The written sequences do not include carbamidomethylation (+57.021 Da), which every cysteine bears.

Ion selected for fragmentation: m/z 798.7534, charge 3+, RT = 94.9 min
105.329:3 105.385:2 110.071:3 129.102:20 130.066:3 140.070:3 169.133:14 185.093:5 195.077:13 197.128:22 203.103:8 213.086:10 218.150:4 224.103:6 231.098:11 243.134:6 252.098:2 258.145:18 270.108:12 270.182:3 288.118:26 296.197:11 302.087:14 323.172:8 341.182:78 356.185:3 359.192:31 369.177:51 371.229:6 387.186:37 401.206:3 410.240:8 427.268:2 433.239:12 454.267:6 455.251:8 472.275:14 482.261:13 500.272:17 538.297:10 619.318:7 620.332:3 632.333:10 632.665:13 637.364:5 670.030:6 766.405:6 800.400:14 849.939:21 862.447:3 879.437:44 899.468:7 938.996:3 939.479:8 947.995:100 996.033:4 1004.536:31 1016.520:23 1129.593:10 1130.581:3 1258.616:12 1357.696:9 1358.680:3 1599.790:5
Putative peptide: ETGVLPVVNQVELHPYWSQAK
Confidence: confident, 99%
Calculated monoisotopic mass: 2393.2379 Da
Mass error: +0.2 ppm
Cleavages seen: 14 of 20
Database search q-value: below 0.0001
From protein: 2,5-diketo-D-gluconic acid reductase (BSQ49_02415, A0A3Q8C8T7)
Annotation: {"218.150": "y2", "433.239": "y4", "619.318": "y5", "879.437": "y7", "1129.593": "y9", "1258.616": "y10", "1357.696": "y11", "1599.790": "y13", "800.400": "y13^2+", "849.939": "y14^2+", "899.468": "y15^2+", "947.995": "y16^2+", "1004.536": "y17^2+", "231.098": "b2", "288.118": "b3", "387.186": "b4", "500.272": "b5", "129.102": "y1-H2O", "938.996": "y16-H2O^2+", "939.479": "y16-NH3^2+", "996.033": "y17-NH3^2+", "213.086": "b2-H2O", "270.108": "b3-H2O", "369.177": "b4-H2O", "482.261": "b5-H2O", "1016.520": "b18-NH3^2+", "203.103": "a2", "359.192": "a4", "472.275": "a5", "169.133": "PV-CO internal", "197.128": "PV internal", "243.134": "EL internal", "258.145": "TGV internal", "270.182": "GVL internal", "296.197": "PVV internal", "371.229": "TGVL internal", "410.240": "PVVN internal", "538.297": "PVVNQ internal", "637.364": "PVVNQV internal", "110.071": "imm H"}

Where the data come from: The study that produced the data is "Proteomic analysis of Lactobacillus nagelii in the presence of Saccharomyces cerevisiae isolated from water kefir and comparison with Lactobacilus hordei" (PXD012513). Conditions of this sample: organism: Liquorilactobacillus hordei; strain: TMW 1.1822; material: whole culture cells; treatment: none (single culture); time: 10 hour; medium: water kefir medium. Digestion protease: trypsin. Setup: Q Exactive HF, HCD.